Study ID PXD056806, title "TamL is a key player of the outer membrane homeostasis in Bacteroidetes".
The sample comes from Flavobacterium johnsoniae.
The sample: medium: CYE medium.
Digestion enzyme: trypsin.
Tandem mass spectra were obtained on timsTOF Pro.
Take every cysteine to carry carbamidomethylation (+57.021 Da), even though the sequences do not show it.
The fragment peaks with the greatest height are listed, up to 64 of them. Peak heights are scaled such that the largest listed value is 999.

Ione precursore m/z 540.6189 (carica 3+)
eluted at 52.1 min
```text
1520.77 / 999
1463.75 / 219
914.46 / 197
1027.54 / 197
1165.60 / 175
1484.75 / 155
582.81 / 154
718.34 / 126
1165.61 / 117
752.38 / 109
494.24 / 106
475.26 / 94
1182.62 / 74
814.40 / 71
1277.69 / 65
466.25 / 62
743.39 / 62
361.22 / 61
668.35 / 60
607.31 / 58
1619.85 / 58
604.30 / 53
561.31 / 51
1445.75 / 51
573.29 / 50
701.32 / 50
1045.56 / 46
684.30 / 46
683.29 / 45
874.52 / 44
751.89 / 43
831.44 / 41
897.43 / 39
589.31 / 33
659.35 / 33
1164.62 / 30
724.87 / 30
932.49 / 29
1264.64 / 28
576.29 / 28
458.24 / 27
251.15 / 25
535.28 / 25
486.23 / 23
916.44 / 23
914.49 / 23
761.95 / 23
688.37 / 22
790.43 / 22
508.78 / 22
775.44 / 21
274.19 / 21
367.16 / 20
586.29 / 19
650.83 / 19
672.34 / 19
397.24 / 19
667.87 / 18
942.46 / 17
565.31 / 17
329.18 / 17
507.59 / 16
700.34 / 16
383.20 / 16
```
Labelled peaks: none
Match: not identified
Observed mass: 1618.835 Da